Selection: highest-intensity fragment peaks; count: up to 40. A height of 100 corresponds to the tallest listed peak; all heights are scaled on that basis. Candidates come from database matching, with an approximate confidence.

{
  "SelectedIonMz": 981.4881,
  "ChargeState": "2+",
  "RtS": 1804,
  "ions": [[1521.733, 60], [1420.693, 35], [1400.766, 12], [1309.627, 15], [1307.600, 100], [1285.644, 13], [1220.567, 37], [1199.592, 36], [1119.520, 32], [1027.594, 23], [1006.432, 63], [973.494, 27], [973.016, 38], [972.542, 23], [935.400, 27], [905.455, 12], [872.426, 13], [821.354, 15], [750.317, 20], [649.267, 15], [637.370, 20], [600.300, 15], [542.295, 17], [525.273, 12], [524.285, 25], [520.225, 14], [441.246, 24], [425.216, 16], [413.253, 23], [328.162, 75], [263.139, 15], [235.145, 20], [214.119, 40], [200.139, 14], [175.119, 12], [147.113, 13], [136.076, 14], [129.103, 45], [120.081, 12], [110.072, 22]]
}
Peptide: VNNITISTIANATEDEEK
Est. probability: 99%
Also possible: none
PTMs: none | Elemental formula: C81H136N22O34 | Calculated mass: 1960.9589 Da | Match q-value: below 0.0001 | Protein: Exosome subunit (MMP0300, Q6M0H1) | Organism: Methanococcus maripaludis | Neutral mass: 1960.962 Da | Order not fixed by the main ion series: V1-N2, D15-E17
Assignments:
147.113  y1
520.225  y4
649.267  y5
750.317  y6
821.354  y7
935.400  y8
1006.432  y9
1119.520  y10
1220.567  y11
1307.600  y12
1420.693  y13
1521.733  y14
214.119  b2
328.162  b3
441.246  b4
542.295  b5
129.103  y1-H2O
524.285  b5-H2O
525.273  b5-NH3
637.370  b6-H2O
413.253  a4

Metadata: Species listed for the study: Nitratidesulfovibrio vulgaris str. Hildenborough and Methanococcus maripaludis S2. Experimental condition: treatment: monoculture; material: whole cells; medium: CCMA medium, anaerobic, 37 °C; time: stationary phase. Protein digestion was performed with trypsin. Note that the data were acquired on Orbitrap Exploris 480 with HCD fragmentation.